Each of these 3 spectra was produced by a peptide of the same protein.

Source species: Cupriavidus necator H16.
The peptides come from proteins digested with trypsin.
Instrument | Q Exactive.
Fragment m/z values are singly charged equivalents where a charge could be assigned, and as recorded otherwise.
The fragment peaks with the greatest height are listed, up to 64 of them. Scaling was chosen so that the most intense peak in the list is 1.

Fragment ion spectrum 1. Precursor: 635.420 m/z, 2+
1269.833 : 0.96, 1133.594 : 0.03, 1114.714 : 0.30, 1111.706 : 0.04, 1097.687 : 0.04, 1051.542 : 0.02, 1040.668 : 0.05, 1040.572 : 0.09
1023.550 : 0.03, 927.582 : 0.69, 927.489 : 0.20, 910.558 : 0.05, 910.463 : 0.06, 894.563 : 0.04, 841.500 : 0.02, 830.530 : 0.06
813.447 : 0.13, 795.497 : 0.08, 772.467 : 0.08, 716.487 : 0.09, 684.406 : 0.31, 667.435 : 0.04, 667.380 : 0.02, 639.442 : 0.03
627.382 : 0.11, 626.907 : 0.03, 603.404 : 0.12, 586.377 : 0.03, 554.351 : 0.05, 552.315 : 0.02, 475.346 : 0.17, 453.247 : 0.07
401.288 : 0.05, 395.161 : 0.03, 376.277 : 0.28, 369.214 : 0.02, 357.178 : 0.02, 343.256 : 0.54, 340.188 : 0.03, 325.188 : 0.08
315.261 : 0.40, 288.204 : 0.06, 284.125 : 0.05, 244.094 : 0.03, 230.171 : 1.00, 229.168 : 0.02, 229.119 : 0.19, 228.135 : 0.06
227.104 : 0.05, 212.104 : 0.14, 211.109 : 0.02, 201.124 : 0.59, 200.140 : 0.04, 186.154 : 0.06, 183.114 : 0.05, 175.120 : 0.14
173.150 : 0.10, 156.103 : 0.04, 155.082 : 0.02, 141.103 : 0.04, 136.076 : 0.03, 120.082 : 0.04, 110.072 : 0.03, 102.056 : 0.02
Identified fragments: 376.28 = y1; 475.35 = y2; 603.40 = y3; 716.49 = y4; 830.53 = y5; 927.58 = y6; 343.26 = b1; 554.35 = b3; 667.44 = b4; 795.50 = b5; 894.56 = b6; 586.38 = y3-NH3; 910.56 = y6-NH3; 315.26 = a1; 639.44 = a4; 626.91 = precursor-NH3^2+; 1269.83 = precursor; 325.19 = int PNL; 453.25 = int PNLQ; 552.32 = int PNLQV; 230.17 = cleaved tag
Call: (tmt)-LPNLQVK(tmt)
Estimated confidence: high
Lower-ranked matches: none

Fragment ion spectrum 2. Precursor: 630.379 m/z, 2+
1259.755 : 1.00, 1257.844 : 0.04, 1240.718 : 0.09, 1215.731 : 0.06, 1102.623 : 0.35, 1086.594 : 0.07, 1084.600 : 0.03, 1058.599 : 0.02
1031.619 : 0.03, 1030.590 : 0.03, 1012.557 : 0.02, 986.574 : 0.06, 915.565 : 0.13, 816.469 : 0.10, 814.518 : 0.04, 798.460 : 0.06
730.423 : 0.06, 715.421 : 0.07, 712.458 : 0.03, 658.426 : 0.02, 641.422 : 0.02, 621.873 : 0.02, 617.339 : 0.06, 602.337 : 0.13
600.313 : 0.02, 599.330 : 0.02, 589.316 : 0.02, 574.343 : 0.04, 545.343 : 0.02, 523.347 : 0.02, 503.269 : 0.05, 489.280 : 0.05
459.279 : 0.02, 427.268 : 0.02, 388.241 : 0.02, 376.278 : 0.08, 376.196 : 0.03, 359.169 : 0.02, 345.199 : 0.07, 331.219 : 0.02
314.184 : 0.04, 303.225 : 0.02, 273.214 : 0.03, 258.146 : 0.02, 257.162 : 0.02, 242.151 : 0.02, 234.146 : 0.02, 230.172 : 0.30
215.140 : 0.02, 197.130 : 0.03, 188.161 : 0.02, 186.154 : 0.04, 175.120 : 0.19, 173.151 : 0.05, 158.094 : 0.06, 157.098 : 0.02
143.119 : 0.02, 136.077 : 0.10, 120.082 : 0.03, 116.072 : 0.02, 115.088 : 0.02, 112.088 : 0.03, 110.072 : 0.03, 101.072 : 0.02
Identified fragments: 175.12 = y1; 545.34 = y5; 658.43 = y6; 814.52 = y8; 915.57 = y9; 345.20 = b1; 503.27 = b3; 602.34 = b4; 715.42 = b5; 816.47 = b6; 986.57 = b8; 158.09 = y1-NH3; 257.16 = y2-NH3; 314.18 = y3-NH3; 427.27 = y4-NH3; 798.46 = b6-H2O; 574.34 = a4; 621.87 = precursor-NH3^2+; 1259.76 = precursor; 258.15 = int TGV; 112.09 = imm(R-NH3); 230.17 = cleaved tag
Call: (tmt)-DTGVITLGVR
Estimated confidence: high
Lower-ranked matches: none

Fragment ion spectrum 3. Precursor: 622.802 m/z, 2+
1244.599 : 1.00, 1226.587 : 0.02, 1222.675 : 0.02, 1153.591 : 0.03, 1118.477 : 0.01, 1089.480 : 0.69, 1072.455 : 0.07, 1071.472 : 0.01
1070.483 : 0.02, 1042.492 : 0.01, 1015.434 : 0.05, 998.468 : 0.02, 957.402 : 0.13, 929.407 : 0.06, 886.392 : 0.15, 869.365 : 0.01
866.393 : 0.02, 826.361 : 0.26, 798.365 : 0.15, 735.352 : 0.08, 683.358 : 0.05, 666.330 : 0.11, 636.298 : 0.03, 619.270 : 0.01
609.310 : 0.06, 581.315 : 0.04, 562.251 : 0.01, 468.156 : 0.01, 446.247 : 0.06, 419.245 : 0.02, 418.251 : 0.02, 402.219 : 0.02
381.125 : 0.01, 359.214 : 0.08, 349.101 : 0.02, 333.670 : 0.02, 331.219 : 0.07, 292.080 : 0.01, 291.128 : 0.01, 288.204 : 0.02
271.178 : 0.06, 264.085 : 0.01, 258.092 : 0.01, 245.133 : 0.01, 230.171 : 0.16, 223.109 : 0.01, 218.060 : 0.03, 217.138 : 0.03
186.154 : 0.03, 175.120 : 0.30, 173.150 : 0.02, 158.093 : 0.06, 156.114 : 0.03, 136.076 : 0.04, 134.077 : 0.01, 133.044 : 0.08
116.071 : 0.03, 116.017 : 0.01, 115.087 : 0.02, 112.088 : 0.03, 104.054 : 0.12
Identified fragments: 175.12 = y1; 288.20 = y2; 419.25 = y3; 636.30 = y5; 886.39 = y7; 359.21 = b1; 446.25 = b2; 609.31 = b3; 666.33 = b4; 826.36 = b5; 957.40 = b6; 1070.48 = b7; 158.09 = y1-NH3; 271.18 = y2-NH3; 402.22 = y3-NH3; 562.25 = y4-NH3; 619.27 = y5-NH3; 869.37 = y7-NH3; 331.22 = a1; 418.25 = a2; 581.32 = a3; 798.37 = a5; 929.41 = a6; 1042.49 = a7; 1244.60 = precursor; 349.10 = int GC(cam)M; 381.13 = int YGC(cam); 468.16 = int SYGC(cam); 104.05 = imm(M); 112.09 = imm(R-NH3); 133.04 = imm(C(cam)); 136.08 = imm(Y); 230.17 = cleaved tag
Call: (tmt)-ESYGC(cam)MIR
Estimated confidence: high
Lower-ranked matches: none

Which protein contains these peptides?
ABC-type transporter, periplasmic component: PAAT family (H16_A0472, Q0KEE9).

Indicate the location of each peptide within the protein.
DTGVITLGVR (35-44), LPNLQVK (80-86), ESYGCMIR (229-236).

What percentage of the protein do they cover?
covered=25; length=299 residues; coverage=8%